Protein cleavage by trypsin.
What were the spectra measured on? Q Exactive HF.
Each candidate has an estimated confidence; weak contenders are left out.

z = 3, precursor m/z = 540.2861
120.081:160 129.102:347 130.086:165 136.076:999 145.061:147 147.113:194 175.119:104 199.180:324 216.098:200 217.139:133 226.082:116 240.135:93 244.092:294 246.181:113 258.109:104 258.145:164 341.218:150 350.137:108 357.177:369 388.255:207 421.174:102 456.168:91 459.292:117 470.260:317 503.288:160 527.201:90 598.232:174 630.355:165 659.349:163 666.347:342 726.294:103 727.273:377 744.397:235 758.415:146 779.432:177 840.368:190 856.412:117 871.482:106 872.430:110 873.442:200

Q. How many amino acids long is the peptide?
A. 14 residues in total.

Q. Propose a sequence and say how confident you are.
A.
1) IINEIYENGNALQK | very strong

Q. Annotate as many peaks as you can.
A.
m/z 147.113: y1+
m/z 388.255: y3+
m/z 459.292: y4+
m/z 630.355: y6+
m/z 744.397: y7+
m/z 873.442: y8+
m/z 341.218: b3+
m/z 470.260: b4+
m/z 129.102: y1-H2O+
m/z 130.086: y1-NH3+
m/z 258.145: y2-NH3+
m/z 856.412: y8-NH3+
m/z 199.180: a2+
m/z 216.098: internal-NE-CO
m/z 226.082: internal-NE-H2O
m/z 244.092: internal-NE
m/z 357.177: internal-INE
m/z 136.076: imm(Y)